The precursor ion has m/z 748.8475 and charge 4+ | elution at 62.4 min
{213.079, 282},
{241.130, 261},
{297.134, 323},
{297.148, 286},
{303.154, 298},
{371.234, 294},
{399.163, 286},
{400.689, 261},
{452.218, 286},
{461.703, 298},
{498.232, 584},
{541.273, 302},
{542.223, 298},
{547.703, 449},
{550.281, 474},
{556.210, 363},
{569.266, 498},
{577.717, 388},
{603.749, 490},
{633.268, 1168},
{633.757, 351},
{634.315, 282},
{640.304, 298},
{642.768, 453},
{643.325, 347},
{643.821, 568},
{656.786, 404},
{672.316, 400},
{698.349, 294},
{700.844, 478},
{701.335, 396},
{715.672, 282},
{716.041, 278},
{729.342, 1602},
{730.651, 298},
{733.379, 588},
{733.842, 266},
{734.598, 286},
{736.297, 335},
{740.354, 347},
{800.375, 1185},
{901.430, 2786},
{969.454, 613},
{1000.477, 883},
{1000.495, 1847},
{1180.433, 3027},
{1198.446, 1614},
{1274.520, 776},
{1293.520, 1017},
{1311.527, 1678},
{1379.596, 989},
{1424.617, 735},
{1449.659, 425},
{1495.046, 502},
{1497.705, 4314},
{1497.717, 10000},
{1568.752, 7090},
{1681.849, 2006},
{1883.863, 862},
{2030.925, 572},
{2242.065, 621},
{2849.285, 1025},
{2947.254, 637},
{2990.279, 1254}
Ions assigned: 1497.717 is y13, 1568.752 is y14, 1180.433 is b11-H2O, 901.430 is y8, 1681.849 is y15, 1000.495 is y9, 1311.527 is b12, 1198.446 is b11, 729.342 is y6, 800.375 is y7, 1293.520 is b12-H2O, 1424.617 is b13, 498.232 is PDWV internal, 700.844 is y12++, 550.281 is y10++, 672.316 is y5, 556.210 is b10++, 643.325 is y11++, 740.354 is y13-H2O++, 736.297 is b6, 541.273 is y10-H2O++, 542.223 is b5, 698.349 is PDWVVT internal, 399.163 is PDW internal, 634.315 is y11-H2O++, 400.689 is y7++
Best match: SGSFYH(+57.02)TC(+57.02)GGSLIAPDWVVTAGHC(+57.02)ISR
Confidence in the match: 55%
Alternatives: (+57.02)-SGSFYHTC(+57.02)GGSLIAPDWVVTAGHC(+57.02)ISR, 35%
Protein: Chymotrypsin-like elastase family member 3A (CELA3A, P09093)
Protein positions: 51-77
Protein's organism: Homo sapiens
Neutral mass: 2991.361 Da

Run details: Digestion: trypsin.